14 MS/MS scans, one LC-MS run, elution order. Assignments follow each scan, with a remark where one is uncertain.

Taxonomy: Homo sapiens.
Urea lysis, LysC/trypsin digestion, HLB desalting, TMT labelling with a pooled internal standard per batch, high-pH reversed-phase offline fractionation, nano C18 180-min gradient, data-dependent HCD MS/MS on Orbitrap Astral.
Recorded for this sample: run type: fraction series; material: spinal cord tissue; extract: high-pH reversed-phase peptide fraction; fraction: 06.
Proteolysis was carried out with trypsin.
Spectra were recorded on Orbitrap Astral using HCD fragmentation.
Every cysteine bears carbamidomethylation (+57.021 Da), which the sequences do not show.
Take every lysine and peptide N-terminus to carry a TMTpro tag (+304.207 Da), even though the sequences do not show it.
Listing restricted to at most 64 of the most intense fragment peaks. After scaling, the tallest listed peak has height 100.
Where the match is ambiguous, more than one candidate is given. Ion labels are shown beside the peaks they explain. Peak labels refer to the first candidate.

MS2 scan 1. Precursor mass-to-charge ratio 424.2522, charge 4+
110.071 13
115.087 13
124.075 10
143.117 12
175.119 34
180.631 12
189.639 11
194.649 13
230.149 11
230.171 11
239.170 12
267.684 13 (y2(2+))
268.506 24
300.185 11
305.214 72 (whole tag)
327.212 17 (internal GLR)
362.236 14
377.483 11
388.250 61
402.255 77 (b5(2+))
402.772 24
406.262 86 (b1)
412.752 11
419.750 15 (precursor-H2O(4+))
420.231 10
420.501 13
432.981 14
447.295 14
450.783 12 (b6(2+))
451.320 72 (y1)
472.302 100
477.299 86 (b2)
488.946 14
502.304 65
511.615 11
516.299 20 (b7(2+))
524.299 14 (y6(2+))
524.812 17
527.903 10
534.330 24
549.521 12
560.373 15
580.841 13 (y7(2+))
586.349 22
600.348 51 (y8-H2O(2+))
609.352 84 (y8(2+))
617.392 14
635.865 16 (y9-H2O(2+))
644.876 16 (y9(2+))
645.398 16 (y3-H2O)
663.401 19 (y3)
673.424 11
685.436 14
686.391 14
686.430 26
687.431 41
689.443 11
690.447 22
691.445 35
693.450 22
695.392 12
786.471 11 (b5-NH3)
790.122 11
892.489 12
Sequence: TAGLRPMET[Dehydrated]K (prob. 0.80) / TAGLRPME[Dehydrated]TK (prob. 0.10)
The doubt is over which residue is modified.

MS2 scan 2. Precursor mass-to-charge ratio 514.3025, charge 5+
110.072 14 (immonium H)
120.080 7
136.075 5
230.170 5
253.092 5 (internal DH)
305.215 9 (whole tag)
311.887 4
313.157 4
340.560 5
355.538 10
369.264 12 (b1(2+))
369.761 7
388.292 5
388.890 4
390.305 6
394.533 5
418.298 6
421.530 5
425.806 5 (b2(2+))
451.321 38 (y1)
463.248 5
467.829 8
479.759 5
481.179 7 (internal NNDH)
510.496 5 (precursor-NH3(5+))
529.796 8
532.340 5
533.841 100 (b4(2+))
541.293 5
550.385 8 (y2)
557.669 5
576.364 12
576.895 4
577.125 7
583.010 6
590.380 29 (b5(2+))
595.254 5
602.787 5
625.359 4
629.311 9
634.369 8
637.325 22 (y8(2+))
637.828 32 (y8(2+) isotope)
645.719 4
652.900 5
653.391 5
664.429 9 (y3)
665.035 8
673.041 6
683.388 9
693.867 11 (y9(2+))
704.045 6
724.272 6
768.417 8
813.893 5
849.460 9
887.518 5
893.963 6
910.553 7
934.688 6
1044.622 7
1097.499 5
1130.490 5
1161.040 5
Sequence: KLTDIINNDHENVK selected as M+2 (prob. 0.99)

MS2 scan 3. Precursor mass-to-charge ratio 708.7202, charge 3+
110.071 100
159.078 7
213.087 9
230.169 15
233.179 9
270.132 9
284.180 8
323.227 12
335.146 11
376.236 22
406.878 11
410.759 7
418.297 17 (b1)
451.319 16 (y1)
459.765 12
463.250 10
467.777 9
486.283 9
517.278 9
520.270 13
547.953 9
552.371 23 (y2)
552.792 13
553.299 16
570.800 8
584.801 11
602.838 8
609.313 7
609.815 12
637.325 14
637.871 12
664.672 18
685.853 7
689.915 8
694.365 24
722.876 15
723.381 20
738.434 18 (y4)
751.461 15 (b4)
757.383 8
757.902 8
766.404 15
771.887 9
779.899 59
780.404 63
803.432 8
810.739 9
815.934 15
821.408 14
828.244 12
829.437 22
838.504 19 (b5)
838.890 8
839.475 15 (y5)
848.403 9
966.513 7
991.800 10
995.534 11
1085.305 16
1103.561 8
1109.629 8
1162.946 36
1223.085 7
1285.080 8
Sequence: ILYGSSNM[Oxidation]VTGETK (prob. 0.90)

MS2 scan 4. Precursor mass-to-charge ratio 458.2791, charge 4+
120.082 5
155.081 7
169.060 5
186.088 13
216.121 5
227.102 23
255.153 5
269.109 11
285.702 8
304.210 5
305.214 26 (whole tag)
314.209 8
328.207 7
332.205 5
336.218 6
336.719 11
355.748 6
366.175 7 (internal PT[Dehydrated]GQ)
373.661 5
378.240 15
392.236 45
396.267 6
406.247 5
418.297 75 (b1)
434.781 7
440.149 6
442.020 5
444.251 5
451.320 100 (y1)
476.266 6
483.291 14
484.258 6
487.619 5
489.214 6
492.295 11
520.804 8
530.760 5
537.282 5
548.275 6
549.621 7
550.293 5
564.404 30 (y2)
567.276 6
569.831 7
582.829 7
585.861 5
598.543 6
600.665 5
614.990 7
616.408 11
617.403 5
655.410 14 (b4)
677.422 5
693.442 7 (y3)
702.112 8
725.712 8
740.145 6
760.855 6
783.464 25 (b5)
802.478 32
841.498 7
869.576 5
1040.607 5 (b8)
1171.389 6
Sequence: LPT[Dehydrated]GQISGPEIK (prob. 0.85)

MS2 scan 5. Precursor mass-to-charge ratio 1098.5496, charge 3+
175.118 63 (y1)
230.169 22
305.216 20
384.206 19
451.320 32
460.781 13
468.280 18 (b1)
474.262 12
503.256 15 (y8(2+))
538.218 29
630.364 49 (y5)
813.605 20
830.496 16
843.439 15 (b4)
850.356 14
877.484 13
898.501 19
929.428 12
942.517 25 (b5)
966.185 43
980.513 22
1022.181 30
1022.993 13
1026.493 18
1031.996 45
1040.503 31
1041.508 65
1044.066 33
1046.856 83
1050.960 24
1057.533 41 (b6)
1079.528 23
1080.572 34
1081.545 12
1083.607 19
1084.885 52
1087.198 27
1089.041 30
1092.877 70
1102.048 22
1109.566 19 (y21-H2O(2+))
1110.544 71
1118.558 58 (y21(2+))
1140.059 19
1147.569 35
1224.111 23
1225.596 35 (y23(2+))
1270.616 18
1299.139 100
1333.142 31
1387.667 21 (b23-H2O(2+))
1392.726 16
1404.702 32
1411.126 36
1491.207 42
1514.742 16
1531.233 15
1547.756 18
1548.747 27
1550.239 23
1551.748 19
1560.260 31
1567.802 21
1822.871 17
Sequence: YMMIVDPAISSSGPAGSYRPYDEGLRR selected as M+1 (prob. 0.90)

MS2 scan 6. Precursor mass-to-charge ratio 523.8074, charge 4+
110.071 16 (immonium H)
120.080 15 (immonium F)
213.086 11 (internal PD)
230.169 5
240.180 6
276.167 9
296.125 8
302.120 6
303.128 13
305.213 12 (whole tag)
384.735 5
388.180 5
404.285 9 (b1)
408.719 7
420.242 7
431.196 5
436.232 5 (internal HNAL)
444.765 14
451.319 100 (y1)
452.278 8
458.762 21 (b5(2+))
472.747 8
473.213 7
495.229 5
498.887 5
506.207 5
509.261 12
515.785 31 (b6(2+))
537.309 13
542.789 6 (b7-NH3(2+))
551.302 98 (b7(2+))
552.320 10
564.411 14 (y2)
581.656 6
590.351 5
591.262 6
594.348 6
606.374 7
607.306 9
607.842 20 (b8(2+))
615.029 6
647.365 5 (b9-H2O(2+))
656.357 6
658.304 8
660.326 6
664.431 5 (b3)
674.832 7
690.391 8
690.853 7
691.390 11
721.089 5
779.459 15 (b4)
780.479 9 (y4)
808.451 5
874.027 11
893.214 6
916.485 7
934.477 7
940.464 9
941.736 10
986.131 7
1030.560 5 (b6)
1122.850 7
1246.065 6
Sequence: VFLDHNALPDTLK selected as M+1 (prob. 0.99)

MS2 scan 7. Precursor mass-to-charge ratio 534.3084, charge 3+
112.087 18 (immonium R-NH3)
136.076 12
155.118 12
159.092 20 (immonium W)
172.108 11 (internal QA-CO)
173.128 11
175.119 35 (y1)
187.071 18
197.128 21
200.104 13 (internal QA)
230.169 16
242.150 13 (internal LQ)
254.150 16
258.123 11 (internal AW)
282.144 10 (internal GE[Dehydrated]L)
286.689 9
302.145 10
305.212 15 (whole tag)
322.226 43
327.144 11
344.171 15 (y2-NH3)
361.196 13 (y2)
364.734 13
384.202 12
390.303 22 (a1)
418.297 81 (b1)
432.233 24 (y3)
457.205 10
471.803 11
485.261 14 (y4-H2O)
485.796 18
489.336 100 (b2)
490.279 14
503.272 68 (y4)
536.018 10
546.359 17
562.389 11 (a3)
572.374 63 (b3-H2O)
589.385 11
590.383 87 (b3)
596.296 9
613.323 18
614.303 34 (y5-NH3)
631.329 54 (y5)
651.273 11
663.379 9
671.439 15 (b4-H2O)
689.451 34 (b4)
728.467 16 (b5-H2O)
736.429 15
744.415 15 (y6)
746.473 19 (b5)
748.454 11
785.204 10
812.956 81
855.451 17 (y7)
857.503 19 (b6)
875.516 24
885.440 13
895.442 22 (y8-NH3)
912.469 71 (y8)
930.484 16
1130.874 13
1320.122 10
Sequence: LATVGE[Dehydrated]LQAAWR (prob. 0.85)

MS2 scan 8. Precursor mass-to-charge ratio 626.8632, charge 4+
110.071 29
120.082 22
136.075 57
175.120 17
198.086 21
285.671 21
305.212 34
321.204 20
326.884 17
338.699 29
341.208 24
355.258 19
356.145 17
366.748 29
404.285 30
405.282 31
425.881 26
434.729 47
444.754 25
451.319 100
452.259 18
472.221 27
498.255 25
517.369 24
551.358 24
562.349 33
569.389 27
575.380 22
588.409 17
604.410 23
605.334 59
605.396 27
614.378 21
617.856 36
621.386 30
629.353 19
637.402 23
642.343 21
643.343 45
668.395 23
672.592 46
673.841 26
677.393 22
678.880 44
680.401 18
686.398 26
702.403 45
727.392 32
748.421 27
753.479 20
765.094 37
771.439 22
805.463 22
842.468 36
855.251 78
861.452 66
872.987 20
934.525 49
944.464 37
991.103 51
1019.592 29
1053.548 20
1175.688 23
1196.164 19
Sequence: no reliable match

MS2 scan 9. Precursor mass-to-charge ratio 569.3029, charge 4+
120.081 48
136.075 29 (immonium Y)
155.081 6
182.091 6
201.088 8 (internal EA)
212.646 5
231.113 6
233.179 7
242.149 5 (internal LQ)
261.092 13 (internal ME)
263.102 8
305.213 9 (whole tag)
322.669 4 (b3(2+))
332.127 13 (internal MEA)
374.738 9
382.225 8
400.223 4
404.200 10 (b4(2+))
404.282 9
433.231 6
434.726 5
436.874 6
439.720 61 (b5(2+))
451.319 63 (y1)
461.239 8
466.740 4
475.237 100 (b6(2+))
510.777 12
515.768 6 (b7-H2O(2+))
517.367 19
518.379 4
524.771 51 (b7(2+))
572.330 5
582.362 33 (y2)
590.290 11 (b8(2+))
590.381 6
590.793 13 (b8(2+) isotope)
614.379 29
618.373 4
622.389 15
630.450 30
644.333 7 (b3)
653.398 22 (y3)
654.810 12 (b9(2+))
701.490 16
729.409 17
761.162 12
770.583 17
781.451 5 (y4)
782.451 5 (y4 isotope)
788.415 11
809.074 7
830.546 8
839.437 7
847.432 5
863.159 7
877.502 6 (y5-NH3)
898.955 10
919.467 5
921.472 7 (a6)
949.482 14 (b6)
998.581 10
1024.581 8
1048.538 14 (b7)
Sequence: HSDYAAVMEALQAMK selected as M+1 (prob. 0.99)

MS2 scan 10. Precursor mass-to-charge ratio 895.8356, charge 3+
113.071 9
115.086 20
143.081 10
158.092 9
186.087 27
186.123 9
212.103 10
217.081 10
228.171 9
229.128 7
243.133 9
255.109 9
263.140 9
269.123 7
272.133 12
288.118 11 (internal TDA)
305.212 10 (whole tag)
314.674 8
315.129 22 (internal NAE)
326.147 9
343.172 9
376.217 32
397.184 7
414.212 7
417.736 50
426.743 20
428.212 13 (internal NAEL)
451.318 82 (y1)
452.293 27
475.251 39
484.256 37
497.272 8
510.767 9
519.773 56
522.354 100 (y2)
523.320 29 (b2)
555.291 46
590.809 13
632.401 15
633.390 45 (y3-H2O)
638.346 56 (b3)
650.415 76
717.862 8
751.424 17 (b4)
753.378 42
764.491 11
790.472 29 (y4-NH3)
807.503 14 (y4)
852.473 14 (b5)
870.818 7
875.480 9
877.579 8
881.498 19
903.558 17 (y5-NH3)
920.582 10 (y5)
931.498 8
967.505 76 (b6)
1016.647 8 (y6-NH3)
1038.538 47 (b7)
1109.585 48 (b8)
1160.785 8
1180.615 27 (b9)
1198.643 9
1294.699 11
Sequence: FADLTDAAARNAELLRQ[Deamidated]AK selected as M+2 (prob. 0.90)

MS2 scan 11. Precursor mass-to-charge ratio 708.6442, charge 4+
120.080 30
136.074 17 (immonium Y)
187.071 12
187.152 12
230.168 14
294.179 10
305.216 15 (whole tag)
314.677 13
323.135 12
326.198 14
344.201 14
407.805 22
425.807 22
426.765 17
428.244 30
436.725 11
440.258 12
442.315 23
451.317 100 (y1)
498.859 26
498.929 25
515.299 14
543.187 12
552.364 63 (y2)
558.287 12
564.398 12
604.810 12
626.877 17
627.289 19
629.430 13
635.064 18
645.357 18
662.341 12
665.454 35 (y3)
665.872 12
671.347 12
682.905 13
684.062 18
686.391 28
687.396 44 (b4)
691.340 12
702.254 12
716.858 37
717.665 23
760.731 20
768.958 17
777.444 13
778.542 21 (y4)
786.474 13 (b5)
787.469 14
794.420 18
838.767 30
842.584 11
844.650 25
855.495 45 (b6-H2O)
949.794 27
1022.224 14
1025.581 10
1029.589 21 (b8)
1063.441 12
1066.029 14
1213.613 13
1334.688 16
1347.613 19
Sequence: LGPDVSVGENCIISGSYILTK selected as M+1 (prob. 0.90)

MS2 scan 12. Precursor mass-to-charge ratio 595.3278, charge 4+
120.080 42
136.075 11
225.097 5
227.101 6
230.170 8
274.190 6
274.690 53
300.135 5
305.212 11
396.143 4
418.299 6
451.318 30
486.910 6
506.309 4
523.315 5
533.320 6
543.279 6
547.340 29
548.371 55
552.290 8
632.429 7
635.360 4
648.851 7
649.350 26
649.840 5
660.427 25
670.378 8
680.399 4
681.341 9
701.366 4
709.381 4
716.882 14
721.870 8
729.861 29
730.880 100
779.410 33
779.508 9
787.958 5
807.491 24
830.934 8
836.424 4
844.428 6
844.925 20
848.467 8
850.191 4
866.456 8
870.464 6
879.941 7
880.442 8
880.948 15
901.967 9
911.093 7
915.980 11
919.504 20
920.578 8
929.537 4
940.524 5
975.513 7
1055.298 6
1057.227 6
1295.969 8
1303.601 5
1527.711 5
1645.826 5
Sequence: unknown

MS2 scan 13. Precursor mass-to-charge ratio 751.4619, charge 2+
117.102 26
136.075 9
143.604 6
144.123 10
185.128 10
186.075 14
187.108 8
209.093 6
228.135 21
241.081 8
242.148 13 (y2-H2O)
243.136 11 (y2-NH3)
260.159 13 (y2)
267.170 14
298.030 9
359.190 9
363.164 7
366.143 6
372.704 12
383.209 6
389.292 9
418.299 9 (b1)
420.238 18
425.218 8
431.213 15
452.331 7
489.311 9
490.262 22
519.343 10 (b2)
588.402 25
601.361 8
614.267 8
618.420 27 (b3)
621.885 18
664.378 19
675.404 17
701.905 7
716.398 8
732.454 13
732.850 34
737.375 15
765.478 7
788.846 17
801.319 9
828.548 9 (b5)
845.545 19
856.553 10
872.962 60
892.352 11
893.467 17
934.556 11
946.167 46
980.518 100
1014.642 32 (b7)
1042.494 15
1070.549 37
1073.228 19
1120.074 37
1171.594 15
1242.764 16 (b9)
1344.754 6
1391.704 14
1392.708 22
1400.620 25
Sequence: ITVPLVSEVQI (prob. 0.65)

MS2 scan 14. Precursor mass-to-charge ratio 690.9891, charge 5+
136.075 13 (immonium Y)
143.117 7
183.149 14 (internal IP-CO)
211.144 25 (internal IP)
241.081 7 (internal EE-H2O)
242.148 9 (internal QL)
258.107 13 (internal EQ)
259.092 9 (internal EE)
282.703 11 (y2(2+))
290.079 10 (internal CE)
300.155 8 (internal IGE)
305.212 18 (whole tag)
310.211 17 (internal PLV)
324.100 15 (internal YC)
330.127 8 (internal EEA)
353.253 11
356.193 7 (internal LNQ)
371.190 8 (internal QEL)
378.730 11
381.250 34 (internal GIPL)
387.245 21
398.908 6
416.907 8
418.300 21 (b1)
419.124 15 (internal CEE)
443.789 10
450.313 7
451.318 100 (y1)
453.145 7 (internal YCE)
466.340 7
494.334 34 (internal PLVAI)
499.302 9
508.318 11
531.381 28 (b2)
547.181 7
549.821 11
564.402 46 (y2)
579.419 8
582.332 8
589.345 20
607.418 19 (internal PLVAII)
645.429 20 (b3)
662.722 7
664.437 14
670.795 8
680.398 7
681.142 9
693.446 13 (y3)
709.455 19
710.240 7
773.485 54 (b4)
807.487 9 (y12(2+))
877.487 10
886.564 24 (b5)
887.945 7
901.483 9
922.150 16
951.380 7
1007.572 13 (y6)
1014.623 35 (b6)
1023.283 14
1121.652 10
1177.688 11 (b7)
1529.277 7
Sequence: LLNQLQYCEEAGIPLVAIIGEQELK selected as M+1 (prob. 0.99)